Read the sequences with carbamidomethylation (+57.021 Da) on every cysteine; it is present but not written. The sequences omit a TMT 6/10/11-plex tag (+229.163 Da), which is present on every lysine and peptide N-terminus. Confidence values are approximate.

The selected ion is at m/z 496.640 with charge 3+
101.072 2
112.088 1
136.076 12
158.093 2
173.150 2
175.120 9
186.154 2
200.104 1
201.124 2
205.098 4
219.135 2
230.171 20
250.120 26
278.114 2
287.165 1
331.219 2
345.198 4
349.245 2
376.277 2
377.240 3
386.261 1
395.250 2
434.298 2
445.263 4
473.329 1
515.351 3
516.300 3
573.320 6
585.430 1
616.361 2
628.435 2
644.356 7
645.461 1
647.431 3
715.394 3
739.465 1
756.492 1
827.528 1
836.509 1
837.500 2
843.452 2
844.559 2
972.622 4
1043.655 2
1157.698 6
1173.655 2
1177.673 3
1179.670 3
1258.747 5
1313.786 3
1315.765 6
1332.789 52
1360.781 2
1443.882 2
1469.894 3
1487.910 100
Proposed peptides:
  TNAGAAQLKR [secure]
PTMs: only the fixed ones | Elemental formula: C58[13C]8H116N18[15N]2O18 | Theoretical neutral mass: 1486.8986 Da | Intensity explained: 54% | Bonds covered: 8 of 9 | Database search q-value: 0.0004 | Protein: 3-methyl-2-oxobutanoate hydroxymethyltransferase (panB, Q0K762) | Protein positions: 164-173 | Protein's organism: Cupriavidus necator | Observed mass: 1486.898 Da
Annotation:
101.072 2 imm Q
112.088 1 imm R-17
136.076 12 unknown
158.093 2 y1-17
173.150 2 unknown
175.120 9 y1
186.154 2 unknown
200.104 1 unknown
201.124 2 unknown
205.098 4 unknown
219.135 2 unknown
230.171 20 cleaved tag
250.120 26 unknown
278.114 2 unknown
287.165 1 unknown
331.219 2 b1
345.198 4 unknown
349.245 2 unknown
376.277 2 unknown
377.240 3 unknown
386.261 1 unknown
395.250 2 unknown
434.298 2 unknown
445.263 4 b2
473.329 1 unknown
515.351 3 y2-17
516.300 3 b3
573.320 6 b4
585.430 1 unknown
616.361 2 a5
628.435 2 y3-17
644.356 7 b5
645.461 1 y3
647.431 3 unknown
715.394 3 b6
739.465 1 unknown
756.492 1 y4-17
827.528 1 y5-17
836.509 1 unknown
837.500 2 unknown
843.452 2 b7
844.559 2 y5
972.622 4 y7
1043.655 2 y8
1157.698 6 y9
1173.655 2 unknown
1177.673 3 unknown
1179.670 3 unknown
1258.747 5 unknown
1313.786 3 b9
1315.765 6 unknown
1332.789 52 unknown
1360.781 2 unknown
1443.882 2 unknown
1469.894 3 unknown
1487.910 100 precursor

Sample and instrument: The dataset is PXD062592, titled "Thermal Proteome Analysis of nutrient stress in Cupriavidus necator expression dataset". The material is from Cupriavidus necator H16. Sample conditions: strain: H16; material: cells. Peptides were produced with trypsin as the protease. MS instrument: Q Exactive. Fragment m/z values are singly charged equivalents where a charge could be assigned, and as recorded otherwise.